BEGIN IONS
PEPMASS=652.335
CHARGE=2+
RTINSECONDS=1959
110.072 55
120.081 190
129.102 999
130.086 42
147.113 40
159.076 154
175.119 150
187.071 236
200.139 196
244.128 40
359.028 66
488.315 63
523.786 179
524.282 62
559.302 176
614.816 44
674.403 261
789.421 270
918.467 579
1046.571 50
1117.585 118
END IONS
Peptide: GEAKEDWSILR
Confidence: secure, 99%
Mods: none
Matched intensity: 62%
From protein: NADH-quinone oxidoreductase (nuoG, A0A0H3C8S6)
Protein's organism: Caulobacter vibrioides
Neutral mass: 1302.655 Da
Peak assignments: 175.12 is y1; 488.32 is y4; 674.40 is y5; 789.42 is y6; 918.47 is y7; 1046.57 is y8; 523.79 is y8^2; 1117.59 is y9; 559.30 is y9^2; 187.07 is b2; 614.82 is y10-H2O^2; 159.08 is a2; 200.14 is internal AK

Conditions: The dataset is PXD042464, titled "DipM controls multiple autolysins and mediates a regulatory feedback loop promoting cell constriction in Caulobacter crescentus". Biological source: Caulobacter vibrioides. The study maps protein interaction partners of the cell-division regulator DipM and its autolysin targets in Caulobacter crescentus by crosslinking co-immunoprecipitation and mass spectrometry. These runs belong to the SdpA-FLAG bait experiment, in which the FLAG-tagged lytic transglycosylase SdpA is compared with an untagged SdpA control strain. Conditions of this sample: strain: NA1000 derivative; material: cells; extract: anti-FLAG co-immunoprecipitation after formaldehyde crosslinking. Proteolysis: trypsin. Instrument: Q Exactive Plus (fragmentation by HCD).